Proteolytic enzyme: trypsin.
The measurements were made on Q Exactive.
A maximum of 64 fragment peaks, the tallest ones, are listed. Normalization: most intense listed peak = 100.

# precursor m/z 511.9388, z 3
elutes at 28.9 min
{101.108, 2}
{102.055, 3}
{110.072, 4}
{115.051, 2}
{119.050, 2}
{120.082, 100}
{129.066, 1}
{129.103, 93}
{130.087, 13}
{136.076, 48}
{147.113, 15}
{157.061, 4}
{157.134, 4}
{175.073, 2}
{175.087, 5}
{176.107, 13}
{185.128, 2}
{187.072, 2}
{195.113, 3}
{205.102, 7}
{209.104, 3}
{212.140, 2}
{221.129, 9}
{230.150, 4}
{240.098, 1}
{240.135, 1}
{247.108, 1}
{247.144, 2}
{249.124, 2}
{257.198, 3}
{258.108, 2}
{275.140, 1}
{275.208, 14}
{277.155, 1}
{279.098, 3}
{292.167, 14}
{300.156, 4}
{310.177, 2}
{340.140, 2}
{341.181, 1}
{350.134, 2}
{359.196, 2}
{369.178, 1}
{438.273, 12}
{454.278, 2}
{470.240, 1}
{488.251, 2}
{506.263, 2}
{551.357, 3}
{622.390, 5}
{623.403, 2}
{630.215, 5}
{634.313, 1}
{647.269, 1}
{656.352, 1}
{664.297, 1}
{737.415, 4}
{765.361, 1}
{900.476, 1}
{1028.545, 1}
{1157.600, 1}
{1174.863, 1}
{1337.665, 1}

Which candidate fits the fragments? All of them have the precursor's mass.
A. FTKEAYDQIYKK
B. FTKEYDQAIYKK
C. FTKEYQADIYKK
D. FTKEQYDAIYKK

Option D. How many b and y ions does each candidate match? 8 for A, 9 for B, 9 for C and 12 for D.

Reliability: 99%
Labelled peaks:
* 147.113 = y1
* 275.208 = y2
* 438.273 = y3
* 551.357 = y4
* 622.390 = y5
* 737.415 = y6
* 900.476 = y7
* 1028.545 = y8
* 1157.600 = y9
* 249.124 = b2
* 506.263 = b4
* 634.313 = b5
* 129.103 = y1-H2O
* 130.087 = y1-NH3
* 257.198 = y2-H2O
* 488.251 = b4-H2O
* 221.129 = a2
* 157.134 = AI-CO internal
* 185.128 = AI internal
* 187.072 = DA internal
* 212.140 = TK-H2O internal
* 230.150 = TK internal
* 240.098 = EQ-H2O internal
* 258.108 = EQ internal
* 277.155 = IY internal
* 279.098 = YD internal
* 292.167 = YK internal
* 300.156 = DAI internal
* 341.181 = TKE-H2O internal
* 350.134 = YDA internal
* 359.196 = TKE internal
* 101.108 = K immonium
* 102.055 = E immonium
* 120.082 = F immonium
* 136.076 = Y immonium